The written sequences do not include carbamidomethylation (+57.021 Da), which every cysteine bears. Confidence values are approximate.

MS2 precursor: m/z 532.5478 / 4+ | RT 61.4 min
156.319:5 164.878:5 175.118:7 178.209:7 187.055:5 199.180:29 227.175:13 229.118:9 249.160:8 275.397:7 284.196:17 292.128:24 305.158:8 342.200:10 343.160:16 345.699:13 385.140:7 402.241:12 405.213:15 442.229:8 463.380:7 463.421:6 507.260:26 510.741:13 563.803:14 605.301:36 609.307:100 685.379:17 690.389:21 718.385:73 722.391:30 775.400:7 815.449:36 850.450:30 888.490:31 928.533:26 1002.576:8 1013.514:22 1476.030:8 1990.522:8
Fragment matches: 175.118 -> y1 +R, 609.307 -> y5, 305.158 -> y5^2+, 722.391 -> y6 +L, 850.450 -> y7 +Q, 1013.514 -> y8 +Y, 507.260 -> y8^2+, 563.803 -> y9^2+ +L, 605.301 -> b5, 718.385 -> b6 +I, 888.490 -> b8 +LG, 690.389 -> a6, 199.180 -> int IL-CO, 227.175 -> int IL, 229.118 -> int DL, 284.196 -> int LGI, 292.128 -> int YQ, 405.213 -> int LYQ
Candidates, best first: {"YRDLGILGLLYQLPEHAR": 0.99}
Modified residues: none; Mass error: -0.7 ppm; Backbone bonds with an ion: 9 of 17; Precursor neutral mass: 2126.162 Da

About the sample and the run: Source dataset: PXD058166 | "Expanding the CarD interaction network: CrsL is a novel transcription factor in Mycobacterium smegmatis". Species sampled: Mycolicibacterium smegmatis. The sample: material: cells; genotype: CarD-FLAG; treatment: anhydrotetracycline induction; dose: 1 ng/mL anhydrotetracycline; time: stationary phase (24 h); medium: Middlebrook 7H9 with 0.2% glycerol and 0.05% Tween 80; extract: anti-FLAG immunoprecipitation eluate. Peptides were produced with trypsin as the protease. Precursors were fragmented using HCD; instrument: Orbitrap Fusion Lumos.